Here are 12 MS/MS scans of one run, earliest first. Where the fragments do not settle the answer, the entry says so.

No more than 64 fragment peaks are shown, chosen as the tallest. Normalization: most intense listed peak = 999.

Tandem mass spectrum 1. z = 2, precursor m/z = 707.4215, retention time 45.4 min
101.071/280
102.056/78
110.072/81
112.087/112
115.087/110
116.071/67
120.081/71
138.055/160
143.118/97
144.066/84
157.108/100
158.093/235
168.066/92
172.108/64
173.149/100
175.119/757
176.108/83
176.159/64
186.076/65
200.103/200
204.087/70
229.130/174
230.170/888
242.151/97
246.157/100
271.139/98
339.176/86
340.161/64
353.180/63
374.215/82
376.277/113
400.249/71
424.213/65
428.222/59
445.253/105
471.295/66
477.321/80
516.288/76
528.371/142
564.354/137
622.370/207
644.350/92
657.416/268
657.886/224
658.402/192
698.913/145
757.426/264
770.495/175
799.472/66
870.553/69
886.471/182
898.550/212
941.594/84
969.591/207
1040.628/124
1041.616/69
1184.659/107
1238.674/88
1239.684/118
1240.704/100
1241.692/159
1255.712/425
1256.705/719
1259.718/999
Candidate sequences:
1. VAK[TMT6plex]ELQAAQAR (0.99)
Modifications: a TMT 6/10/11-plex tag on K3
Share of listed intensity explained: 51%
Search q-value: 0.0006
Order not shown by the fragments: none
Annotated peaks: 175.119 -> y1 +R, 246.157 -> y2 +A, 374.215 -> y3 +Q, 445.253 -> y4 +A, 516.288 -> y5 +A, 644.350 -> y6 +Q, 757.426 -> y7 +L, 886.471 -> y8 +E, 622.370 -> y9 2+ +K[TMT6plex], 657.886 -> y10 2+ +A, 528.371 -> b3 +VAK[TMT6plex], 657.416 -> b4 +E, 770.495 -> b5 +L, 898.550 -> b6 +Q, 969.591 -> b7 +A, 1040.628 -> b8 +A, 157.108 -> y1-H2O, 158.093 -> y1-NH3, 229.130 -> y2-NH3, 428.222 -> y4-NH3, 143.118 -> a2, 941.594 -> a7, 698.913 -> precursor-NH3 2+, 271.139 -> QAA internal, 101.071 -> imm Q, 102.056 -> imm E, 112.087 -> imm R-NH3, 230.170 -> intact tag

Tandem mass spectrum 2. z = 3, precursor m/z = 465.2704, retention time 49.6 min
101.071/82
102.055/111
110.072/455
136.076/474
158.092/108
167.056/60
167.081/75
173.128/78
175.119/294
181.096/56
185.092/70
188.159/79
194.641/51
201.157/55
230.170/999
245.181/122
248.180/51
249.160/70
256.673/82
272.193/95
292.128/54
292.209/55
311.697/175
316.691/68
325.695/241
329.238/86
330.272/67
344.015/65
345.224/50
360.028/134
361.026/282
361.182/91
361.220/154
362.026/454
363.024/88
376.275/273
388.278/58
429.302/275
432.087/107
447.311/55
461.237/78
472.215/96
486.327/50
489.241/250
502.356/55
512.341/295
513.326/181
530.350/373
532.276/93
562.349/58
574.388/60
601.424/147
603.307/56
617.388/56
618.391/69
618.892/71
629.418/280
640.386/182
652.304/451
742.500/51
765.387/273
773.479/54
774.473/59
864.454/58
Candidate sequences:
1. K[TMT6plex]ATVLYQGER (0.95)
Modifications: a TMT 6/10/11-plex tag on K1
Share of listed intensity explained: 53%
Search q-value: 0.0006
Protein's organism: Canis lupus
Order not shown by the fragments: K1-A2, G8-E9
Annotated peaks: 175.119 -> y1 +R, 361.182 -> y3 +GE, 181.096 -> y3 2+, 489.241 -> y4 +Q, 652.304 -> y5 +Y, 765.387 -> y6 +L, 864.454 -> y7 +V, 429.302 -> b2 +K[TMT6plex]A, 530.350 -> b3 +T, 629.418 -> b4 +V, 742.500 -> b5 +L, 158.092 -> y1-NH3, 472.215 -> y4-NH3, 512.341 -> b3-H2O, 513.326 -> b3-NH3, 256.673 -> b3-H2O 2+, 330.272 -> a1, 502.356 -> a3, 601.424 -> a4, 101.071 -> imm Q, 102.055 -> imm E, 136.076 -> imm Y, 230.170 -> intact tag

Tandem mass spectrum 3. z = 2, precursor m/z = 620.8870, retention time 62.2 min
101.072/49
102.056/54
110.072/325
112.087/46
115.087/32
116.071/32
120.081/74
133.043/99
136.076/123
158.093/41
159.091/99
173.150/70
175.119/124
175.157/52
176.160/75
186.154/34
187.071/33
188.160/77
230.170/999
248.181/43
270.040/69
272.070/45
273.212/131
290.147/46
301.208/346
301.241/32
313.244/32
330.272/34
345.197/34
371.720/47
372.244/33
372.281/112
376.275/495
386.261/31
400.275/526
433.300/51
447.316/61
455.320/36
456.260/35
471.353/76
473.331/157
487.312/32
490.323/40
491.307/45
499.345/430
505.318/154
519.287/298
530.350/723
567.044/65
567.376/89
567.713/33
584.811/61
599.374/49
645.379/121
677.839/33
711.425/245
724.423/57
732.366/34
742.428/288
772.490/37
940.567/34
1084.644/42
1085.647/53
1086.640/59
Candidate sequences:
1. [TMT6plex]-AVVPN[Deamidated]GPK[TMT6plex] (0.99)
Modifications: a TMT 6/10/11-plex tag on the N-terminus, deamidation on N5 and a TMT 6/10/11-plex tag on K8
Share of listed intensity explained: 60%
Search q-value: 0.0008
Order not shown by the fragments: none
Annotated peaks: 376.275 -> y1 +K[TMT6plex], 473.331 -> y2 +P, 530.350 -> y3 +G, 645.379 -> y4 +N[Deamidated], 742.428 -> y5 +P, 371.720 -> y5 2+, 940.567 -> y7 +VV, 301.208 -> b1 +[TMT6plex]-A, 400.275 -> b2 +V, 499.345 -> b3 +V, 711.425 -> b5 +PN[Deamidated], 455.320 -> y2-H2O, 273.212 -> a1, 372.281 -> a2, 471.353 -> a3, 230.170 -> intact tag

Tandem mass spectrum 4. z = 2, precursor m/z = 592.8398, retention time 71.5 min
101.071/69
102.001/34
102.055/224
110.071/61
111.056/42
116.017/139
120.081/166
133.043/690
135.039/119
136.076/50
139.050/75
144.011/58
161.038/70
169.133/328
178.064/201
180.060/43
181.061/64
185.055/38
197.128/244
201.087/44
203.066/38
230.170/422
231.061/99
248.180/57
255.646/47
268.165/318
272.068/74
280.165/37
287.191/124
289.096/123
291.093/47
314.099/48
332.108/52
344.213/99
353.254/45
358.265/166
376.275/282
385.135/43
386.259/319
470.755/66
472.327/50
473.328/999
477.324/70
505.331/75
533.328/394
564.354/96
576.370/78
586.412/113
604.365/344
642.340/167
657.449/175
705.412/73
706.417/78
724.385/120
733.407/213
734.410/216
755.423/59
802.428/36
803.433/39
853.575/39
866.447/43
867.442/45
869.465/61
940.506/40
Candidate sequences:
1. DDTPVALPK[TMT6plex] (0.99)
Modifications: a TMT 6/10/11-plex tag on K9
Share of listed intensity explained: 31%
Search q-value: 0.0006
Protein's organism: Canis lupus
Order not shown by the fragments: P4-V5
Annotated peaks: 376.275 -> y1 +K[TMT6plex], 473.328 -> y2 +P, 586.412 -> y3 +L, 657.449 -> y4 +A, 853.575 -> y6 +PV, 231.061 -> b2 +DD, 332.108 -> b3 +T, 358.265 -> y1-H2O, 314.099 -> b3-H2O, 203.066 -> a2, 268.165 -> PVA internal, 230.170 -> intact tag

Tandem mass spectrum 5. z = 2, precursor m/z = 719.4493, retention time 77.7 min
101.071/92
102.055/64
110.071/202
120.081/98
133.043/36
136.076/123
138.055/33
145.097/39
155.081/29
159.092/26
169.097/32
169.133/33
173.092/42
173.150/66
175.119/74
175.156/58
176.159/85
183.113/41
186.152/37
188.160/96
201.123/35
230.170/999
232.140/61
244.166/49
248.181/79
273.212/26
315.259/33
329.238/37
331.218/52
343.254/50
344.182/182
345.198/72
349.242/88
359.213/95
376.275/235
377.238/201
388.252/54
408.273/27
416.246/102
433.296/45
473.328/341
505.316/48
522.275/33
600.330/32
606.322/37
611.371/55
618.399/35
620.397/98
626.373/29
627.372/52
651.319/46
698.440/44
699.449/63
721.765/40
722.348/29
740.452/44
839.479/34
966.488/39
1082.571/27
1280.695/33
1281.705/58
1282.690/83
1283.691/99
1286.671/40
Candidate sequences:
1. [TMT6plex]-DAPLIPAGPK[TMT6plex] isolated at M+1 (0.70)
2. something unlisted (0.30)
Annotated peaks: 376.275 -> y1 +K[TMT6plex], 473.328 -> y2 +P, 698.440 -> y5 +PAG, 345.198 -> b1 +[TMT6plex]-D, 626.373 -> b4 +APL, 230.170 -> intact tag, 627.372 -> b4 iso1, 699.449 -> y5 iso1

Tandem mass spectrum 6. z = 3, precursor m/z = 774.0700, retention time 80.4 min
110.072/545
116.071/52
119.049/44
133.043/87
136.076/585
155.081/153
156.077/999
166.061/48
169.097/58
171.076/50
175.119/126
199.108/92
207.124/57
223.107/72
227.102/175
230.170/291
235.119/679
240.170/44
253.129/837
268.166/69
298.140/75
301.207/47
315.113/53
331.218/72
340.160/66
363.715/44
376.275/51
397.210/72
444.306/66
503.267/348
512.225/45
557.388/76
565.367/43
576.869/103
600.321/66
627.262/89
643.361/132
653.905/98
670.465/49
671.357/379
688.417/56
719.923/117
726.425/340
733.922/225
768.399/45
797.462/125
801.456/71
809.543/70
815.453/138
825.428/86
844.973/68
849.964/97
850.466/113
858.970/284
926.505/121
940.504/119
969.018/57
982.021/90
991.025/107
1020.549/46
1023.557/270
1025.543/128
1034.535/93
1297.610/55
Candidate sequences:
1. [TMT6plex]-HVVIAC[Carbamidomethyl]EGDPELPVHFDR isolated at M+1 (0.15)
2. [TMT6plex]-GC[Carbamidomethyl]ARADRPPVEPHM[Oxidation]GVIGR (0.15)
3. something unlisted (0.70)
More than one peptide fits the precursor and some of the fragments.
Annotated peaks under the best match: 175.119 -> y1 +R, 565.367 -> b3 +[TMT6plex]-HVV, 1020.549 -> b7-H2O, 110.072 -> imm H, 133.043 -> imm C(cam), 230.170 -> intact tag

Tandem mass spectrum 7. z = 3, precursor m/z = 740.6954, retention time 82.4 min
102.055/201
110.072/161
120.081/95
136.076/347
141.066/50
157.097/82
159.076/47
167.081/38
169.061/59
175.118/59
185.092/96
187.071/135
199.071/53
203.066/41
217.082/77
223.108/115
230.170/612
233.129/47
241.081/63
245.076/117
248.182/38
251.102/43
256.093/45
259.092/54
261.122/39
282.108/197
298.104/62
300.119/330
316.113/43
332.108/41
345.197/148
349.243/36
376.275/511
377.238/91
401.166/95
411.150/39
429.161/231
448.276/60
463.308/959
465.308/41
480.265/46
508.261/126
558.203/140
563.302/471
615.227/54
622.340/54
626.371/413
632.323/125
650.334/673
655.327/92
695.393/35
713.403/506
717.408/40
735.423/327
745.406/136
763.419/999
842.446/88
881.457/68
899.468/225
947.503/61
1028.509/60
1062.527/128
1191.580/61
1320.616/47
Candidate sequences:
1. [TMT6plex]-FADSLPSDEEGESYSK[TMT6plex] isolated at M+1 (0.99)
Modifications: a TMT 6/10/11-plex tag on the N-terminus and a TMT 6/10/11-plex tag on K16
Share of listed intensity explained: 89%
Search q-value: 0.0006
Order not shown by the fragments: P6-S7
Annotated peaks: 376.275 -> y1 +K[TMT6plex], 463.308 -> y2 +S, 626.371 -> y3 +Y, 713.403 -> y4 +S, 842.446 -> y5 +E, 899.468 -> y6 +G, 1028.509 -> y7 +E, 377.238 -> b1 +[TMT6plex]-F, 448.276 -> b2 +A, 563.302 -> b3 +D, 650.334 -> b4 +S, 763.419 -> b5 +L, 947.503 -> b7 +PS, 1062.527 -> b8 +D, 1191.580 -> b9 +E, 1320.616 -> b10 +E, 695.393 -> y4-H2O, 881.457 -> y6-H2O, 632.323 -> b4-H2O, 745.406 -> b5-H2O, 349.243 -> a1, 622.340 -> a4, 735.423 -> a5, 157.097 -> PS-CO internal, 159.076 -> AD-CO internal, 167.081 -> PS-H2O internal, 185.092 -> PS internal, 187.071 -> AD internal, 199.071 -> ES-H2O internal, 203.066 -> DS internal, 217.082 -> ES internal, 223.108 -> SY-CO internal, 241.081 -> EE-H2O internal, 245.076 -> DE internal, 251.102 -> SY internal, 259.092 -> EE internal, 282.108 -> PSD-H2O internal, 298.104 -> EEG-H2O internal, 300.119 -> PSD internal, 316.113 -> EEG internal, 332.108 -> SDE internal, 429.161 -> PSDE internal, 558.203 -> PSDEE internal, 615.227 -> PSDEEG internal, 102.055 -> imm E, 120.081 -> imm F, 136.076 -> imm Y, 230.170 -> intact tag

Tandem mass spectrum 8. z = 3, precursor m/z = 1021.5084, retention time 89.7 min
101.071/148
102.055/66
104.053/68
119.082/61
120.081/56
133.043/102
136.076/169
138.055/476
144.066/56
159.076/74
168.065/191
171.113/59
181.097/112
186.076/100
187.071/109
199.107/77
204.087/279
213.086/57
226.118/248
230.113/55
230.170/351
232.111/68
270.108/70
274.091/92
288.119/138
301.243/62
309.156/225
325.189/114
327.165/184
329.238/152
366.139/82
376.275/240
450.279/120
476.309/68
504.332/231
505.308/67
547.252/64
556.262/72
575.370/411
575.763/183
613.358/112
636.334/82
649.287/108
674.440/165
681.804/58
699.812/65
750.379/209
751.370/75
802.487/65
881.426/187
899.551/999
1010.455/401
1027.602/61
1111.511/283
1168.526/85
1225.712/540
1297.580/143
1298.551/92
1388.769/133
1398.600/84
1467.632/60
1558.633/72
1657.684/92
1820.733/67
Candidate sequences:
1. [TMT6plex]-VFC[Carbamidomethyl]NMETGETC[Carbamidomethyl]VYP[Oxidation]TQPQVAQK[TMT6plex] isolated at M+1 (0.90)
Modifications: a TMT 6/10/11-plex tag on the N-terminus, carbamidomethylation on C3, carbamidomethylation on C11, oxidation on P14 and a TMT 6/10/11-plex tag on K22
Share of listed intensity explained: 65%
Order not shown by the fragments: V12-T15
Annotated peaks: 376.275 -> y1 +K[TMT6plex], 504.332 -> y2 +Q, 575.370 -> y3 +A, 674.440 -> y4 +V, 802.487 -> y5 +Q, 899.551 -> y6 +P, 450.279 -> y6 2+, 1027.602 -> y7 +Q, 329.238 -> b1 +[TMT6plex]-V, 476.309 -> b2 +F, 636.334 -> b3 +C[Carbamidomethyl], 750.379 -> b4 +N, 881.426 -> b5 +M, 1010.455 -> b6 +E, 1111.511 -> b7 +T, 1168.526 -> b8 +G, 1297.580 -> b9 +E, 1398.600 -> b10 +T, 1558.633 -> b11 +C[Carbamidomethyl], 301.243 -> a1, 159.076 -> TG internal, 171.113 -> VA internal, 187.071 -> GE internal, 226.118 -> QP internal, 230.113 -> TQ internal, 270.108 -> ETG-H2O internal, 288.119 -> ETG internal, 309.156 -> TQP-H2O internal, 325.189 -> PQV internal, 327.165 -> TQP internal, 101.071 -> imm Q, 102.055 -> imm E, 104.053 -> imm M, 120.081 -> imm F, 133.043 -> imm C(cam), 136.076 -> imm Y, 230.170 -> intact tag

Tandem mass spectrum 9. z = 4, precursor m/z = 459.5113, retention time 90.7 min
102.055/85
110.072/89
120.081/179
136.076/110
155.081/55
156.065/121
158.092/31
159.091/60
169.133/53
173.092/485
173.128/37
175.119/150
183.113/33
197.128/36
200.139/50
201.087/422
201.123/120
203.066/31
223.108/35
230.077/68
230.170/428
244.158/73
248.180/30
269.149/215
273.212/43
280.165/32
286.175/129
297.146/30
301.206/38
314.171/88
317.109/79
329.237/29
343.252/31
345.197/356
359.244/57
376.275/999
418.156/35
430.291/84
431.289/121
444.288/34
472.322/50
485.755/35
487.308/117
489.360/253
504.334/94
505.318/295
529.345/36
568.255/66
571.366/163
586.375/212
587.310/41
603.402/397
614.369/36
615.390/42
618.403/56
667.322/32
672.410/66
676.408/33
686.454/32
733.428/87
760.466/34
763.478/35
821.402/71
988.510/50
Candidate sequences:
1. [TMT6plex]-DILTSNDIDIEK[TMT6plex] isolated at M+1 (0.99)
Modifications: a TMT 6/10/11-plex tag on the N-terminus and a TMT 6/10/11-plex tag on K12
Share of listed intensity explained: 38%
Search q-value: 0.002
Order not shown by the fragments: S5-D7
Annotated peaks: 376.275 -> y1 +K[TMT6plex], 505.318 -> y2 +E, 618.403 -> y3 +I, 733.428 -> y4 +D, 345.197 -> b1 +[TMT6plex]-D, 571.366 -> b3 +IL, 672.410 -> b4 +T, 988.510 -> b7 +SND, 487.308 -> y2-H2O, 244.158 -> y2-H2O 2+, 317.109 -> SND internal, 418.156 -> TSND internal, 102.055 -> imm E, 230.170 -> intact tag

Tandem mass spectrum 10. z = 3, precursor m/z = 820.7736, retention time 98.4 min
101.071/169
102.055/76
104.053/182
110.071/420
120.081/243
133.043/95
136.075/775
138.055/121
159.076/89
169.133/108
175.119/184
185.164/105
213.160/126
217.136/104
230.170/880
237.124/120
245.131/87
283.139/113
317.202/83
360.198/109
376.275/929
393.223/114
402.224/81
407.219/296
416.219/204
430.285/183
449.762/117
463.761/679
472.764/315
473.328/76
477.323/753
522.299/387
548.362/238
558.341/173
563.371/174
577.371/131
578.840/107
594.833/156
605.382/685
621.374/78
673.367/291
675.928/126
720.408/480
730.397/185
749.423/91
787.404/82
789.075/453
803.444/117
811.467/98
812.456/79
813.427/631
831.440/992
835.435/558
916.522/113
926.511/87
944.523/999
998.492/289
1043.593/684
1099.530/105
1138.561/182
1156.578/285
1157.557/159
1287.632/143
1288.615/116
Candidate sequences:
1. [TMT6plex]-SIQDGTIVLM[Oxidation]GTYDDGATK[TMT6plex] isolated at M+1 (0.90)
Modifications: a TMT 6/10/11-plex tag on the N-terminus, oxidation on M10 and a TMT 6/10/11-plex tag on K19
Share of listed intensity explained: 64%
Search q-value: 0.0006
Order not shown by the fragments: L9-T12
Annotated peaks: 376.275 -> y1 +K[TMT6plex], 477.323 -> y2 +T, 548.362 -> y3 +A, 605.382 -> y4 +G, 720.408 -> y5 +D, 835.435 -> y6 +D, 998.492 -> y7 +Y, 317.202 -> b1 +[TMT6plex]-S, 430.285 -> b2 +I, 558.341 -> b3 +Q, 673.367 -> b4 +D, 730.397 -> b5 +G, 831.440 -> b6 +T, 944.523 -> b7 +I, 1043.593 -> b8 +V, 1138.561 -> y9-H2O, 813.427 -> b6-H2O, 926.511 -> b7-H2O, 803.444 -> a6, 916.522 -> a7, 159.076 -> GT internal, 185.164 -> IV-CO internal, 213.160 -> IV internal, 360.198 -> VLM[Oxidation] internal, 101.071 -> imm Q, 104.053 -> imm M, 136.075 -> imm Y, 230.170 -> intact tag

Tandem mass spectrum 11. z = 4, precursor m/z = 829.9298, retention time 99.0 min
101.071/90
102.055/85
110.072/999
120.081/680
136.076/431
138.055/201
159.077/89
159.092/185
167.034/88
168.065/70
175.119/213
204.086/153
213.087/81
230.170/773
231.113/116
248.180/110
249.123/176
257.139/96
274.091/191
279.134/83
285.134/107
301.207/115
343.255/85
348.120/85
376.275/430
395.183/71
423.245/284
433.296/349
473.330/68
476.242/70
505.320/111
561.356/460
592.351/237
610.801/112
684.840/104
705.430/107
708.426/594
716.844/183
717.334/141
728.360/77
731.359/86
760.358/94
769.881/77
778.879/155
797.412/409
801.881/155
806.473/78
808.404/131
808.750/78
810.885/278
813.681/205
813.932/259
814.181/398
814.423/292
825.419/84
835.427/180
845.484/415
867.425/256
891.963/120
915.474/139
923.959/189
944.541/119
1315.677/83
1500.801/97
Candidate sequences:
1. [TMT6plex]-MDRPM[Oxidation]SGISPDSTLLFNTYVHFQGK[TMT6plex] isolated at M+1 (0.40)
2. [TMT6plex]-MDRP[Oxidation]MSGISPDSTLLFNTYVHFQGK[TMT6plex] isolated at M+1 (0.30)
3. [TMT6plex]-M[Oxidation]DRPMSGISPDSTLLFNTYVHFQGK[TMT6plex] isolated at M+1 (0.25)
The peaks do not settle the modification site.
Annotated peaks under the best match: 376.275 -> y1 +K[TMT6plex], 433.296 -> y2 +G, 561.356 -> y3 +Q, 708.426 -> y4 +F, 845.484 -> y5 +H, 423.245 -> y5 2+, 944.541 -> y6 +V, 476.242 -> b2 +[TMT6plex]-MD, 610.801 -> b9 2+, 716.844 -> b11 2+ +PD, 760.358 -> b12 2+ +S, 810.885 -> b13 2+ +T, 867.425 -> b14 2+ +L, 923.959 -> b15 2+ +L, 801.881 -> b13-H2O 2+, 813.681 -> precursor-CH4SO 4+, 825.419 -> precursor-NH3 4+, 213.087 -> PD internal, 257.139 -> HF-CO internal, 285.134 -> HF internal, 101.071 -> imm Q, 110.072 -> imm H, 120.081 -> imm F, 136.076 -> imm Y, 230.170 -> intact tag, 813.932 -> precursor-CH4SO 4+ iso1, 814.181 -> precursor-CH4SO 4+ iso2

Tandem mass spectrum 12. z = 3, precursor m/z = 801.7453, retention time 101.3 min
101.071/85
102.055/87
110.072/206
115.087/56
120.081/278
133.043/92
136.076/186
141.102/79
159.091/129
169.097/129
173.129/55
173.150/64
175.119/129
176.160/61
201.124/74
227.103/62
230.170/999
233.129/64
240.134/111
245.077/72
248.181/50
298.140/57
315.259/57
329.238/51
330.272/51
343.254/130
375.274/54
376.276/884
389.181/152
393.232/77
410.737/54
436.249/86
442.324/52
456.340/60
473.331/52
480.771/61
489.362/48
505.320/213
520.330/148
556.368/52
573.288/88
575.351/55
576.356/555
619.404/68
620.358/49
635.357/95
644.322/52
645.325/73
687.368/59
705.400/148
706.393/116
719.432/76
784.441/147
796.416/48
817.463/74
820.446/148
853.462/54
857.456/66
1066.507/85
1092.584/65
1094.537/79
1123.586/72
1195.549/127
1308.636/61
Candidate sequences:
1. [TMT6plex]-VYQAEMDELPAAFADGSK[TMT6plex] isolated at M+3 (0.99)
Modifications: a TMT 6/10/11-plex tag on the N-terminus and a TMT 6/10/11-plex tag on K18
Share of listed intensity explained: 46%
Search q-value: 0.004
Protein's organism: Canis lupus
Order not shown by the fragments: Y2-Q3, A4-E5, M6-D7, P10-A12, G16-S17
Annotated peaks: 376.276 -> y1 +K[TMT6plex], 520.330 -> y3 +GS, 635.357 -> y4 +D, 706.393 -> y5 +A, 853.462 -> y6 +F, 1092.584 -> y9 +PAA, 329.238 -> b1 +[TMT6plex]-V, 620.358 -> b3 +YQ, 820.446 -> b5 +AE, 1066.507 -> b7 +MD, 1195.549 -> b8 +E, 1308.636 -> b9 +L, 240.134 -> PAA internal, 101.071 -> imm Q, 102.055 -> imm E, 120.081 -> imm F, 136.076 -> imm Y, 230.170 -> intact tag

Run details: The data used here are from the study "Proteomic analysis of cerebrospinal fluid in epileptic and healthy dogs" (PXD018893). The sample was obtained from Canis lupus familiaris. The proteins underwent trypsin digestion. The mass spectrometer was Q Exactive Plus.